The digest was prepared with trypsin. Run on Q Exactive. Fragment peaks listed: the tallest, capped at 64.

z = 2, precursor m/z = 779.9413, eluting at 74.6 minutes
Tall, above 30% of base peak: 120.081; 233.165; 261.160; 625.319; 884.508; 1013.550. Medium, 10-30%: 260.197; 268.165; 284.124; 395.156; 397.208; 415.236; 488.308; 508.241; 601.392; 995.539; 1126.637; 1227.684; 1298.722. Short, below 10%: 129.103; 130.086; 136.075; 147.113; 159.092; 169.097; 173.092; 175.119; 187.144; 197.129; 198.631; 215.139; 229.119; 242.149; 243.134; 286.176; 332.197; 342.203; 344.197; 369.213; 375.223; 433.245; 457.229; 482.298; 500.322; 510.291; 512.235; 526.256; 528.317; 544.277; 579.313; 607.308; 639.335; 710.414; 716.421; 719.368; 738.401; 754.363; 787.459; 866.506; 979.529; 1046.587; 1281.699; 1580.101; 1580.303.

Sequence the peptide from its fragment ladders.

The precursor is at m/z 779.9413, its charge is 2+, and its neutral mass is 1557.868 Da.

y-ion ladder, read starting at the C-terminus, from H2O plus a proton (19.018):
y1 147.113: +128.095 = K
y2 260.197: +113.084 = L/I
y3 375.223: +115.026 = D
y4 488.308: +113.085 = L/I
y5 601.392: +113.084 = L/I
y6 716.421: +115.029 = D
y7 787.459: +71.038 = A
y8 884.508: +97.049 = P
y9 1013.550: +129.042 = E
y10 1126.637: +113.087 = L/I
y11 1227.684: +101.047 = T
y12 1298.722: +71.038 = A
Final y -> MH+: 260.15 = perhaps F + L/I (order unknown)

b series read N-terminus first; origin at a proton (1.007):
b2 261.160: +260.153 = perhaps F + L/I (order unknown)
b3 332.197: +71.037 = A
b4 433.245: +101.048 = T

Combined: [260.153]ATLEPADLLDLK. These steps give only the mass of each gap. Read L as L or I.

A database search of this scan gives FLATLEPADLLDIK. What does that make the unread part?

260.153: FL, 260.152 by calculation
The peptide's calculated mass is 1557.865 Da.

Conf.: high, 99%
Peak identities: 120.081 is F immonium | 129.103 is y1-H2O | 130.086 is y1-NH3 | 147.113 is y1 | 169.097 is internal-PA | 173.092 is internal-AT | 187.144 is internal-TL-CO | 197.129 is internal-TL-H2O | 215.139 is internal-TL | 229.119 is internal-DL | 233.165 is a2 | 243.134 is internal-LE | 260.197 is y2 | 261.160 is b2 | 268.165 is internal-LAT-H2O | 284.124 is internal-PAD | 286.176 is internal-LAT | 332.197 is b3 | 342.203 is internal-DLL | 375.223 is y3 | 397.208 is internal-PADL | 415.236 is b4-H2O | 433.245 is b4 | 457.229 is internal-DLLD | 488.308 is y4 | 510.291 is internal-PADLL | 528.317 is b5-H2O | 601.392 is y5 | 625.319 is internal-PADLLD | 716.421 is y6 | 787.459 is y7 | 866.506 is y8-H2O | 884.508 is y8 | 995.539 is y9-H2O | 1013.550 is y9 | 1126.637 is y10 | 1227.684 is y11 | 1281.699 is y12-NH3 | 1298.722 is y12